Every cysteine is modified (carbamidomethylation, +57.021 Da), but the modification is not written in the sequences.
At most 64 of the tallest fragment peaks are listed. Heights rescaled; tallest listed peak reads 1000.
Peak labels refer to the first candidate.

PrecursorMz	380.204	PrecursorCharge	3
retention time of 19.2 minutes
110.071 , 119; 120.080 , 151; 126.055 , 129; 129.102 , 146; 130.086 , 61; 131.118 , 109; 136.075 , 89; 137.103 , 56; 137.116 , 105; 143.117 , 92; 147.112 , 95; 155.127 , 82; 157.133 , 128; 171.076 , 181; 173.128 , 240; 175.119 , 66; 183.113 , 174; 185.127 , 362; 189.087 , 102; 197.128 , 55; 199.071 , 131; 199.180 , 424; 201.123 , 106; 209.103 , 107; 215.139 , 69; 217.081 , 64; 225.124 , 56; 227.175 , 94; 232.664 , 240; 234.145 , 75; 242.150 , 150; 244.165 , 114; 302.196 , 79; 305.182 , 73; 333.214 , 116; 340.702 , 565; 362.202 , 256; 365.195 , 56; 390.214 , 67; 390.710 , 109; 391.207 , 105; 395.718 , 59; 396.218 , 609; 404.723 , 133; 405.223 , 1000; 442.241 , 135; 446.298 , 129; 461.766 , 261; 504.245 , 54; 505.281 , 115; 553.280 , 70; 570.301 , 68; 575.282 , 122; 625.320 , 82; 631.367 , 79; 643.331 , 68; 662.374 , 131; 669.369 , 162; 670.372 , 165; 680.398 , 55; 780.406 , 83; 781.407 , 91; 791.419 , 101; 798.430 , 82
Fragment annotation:
- 185.127: y1
- 232.664: y3²⁺
- 680.398: y5
- 340.702: y5²⁺
- 405.223: y6²⁺
- 461.766: y7²⁺
- 505.281: y8²⁺
- 217.081: b2
- 396.218: y6-H2O²⁺
- 199.071: b2-H2O
- 189.087: a2
Putative IDs:
- ESIESEIR[Label:13C(6)15N(4)]R[Label:13C(6)15N(4)] (high)
Modifications: a heavy SILAC label on R8 and a heavy SILAC label on R9
Bonds covered: 6 of 8
Protein: Transitional endoplasmic reticulum ATPase (VCP, P55072)
Residues: 701-709
Precursor neutral mass: 1137.590 Da

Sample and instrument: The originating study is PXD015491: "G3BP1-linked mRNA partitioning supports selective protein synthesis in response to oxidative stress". The sample is from Homo sapiens. Sample details: strain: PC-3; material: cells; extract: streptavidin pull-down of APEX-biotinylated proteins; silac mix: light empty-vector APEX control and heavy APEX-G3BP1. The digesting enzyme was trypsin. The spectra come from Orbitrap Fusion Lumos, and fragmentation was by HCD.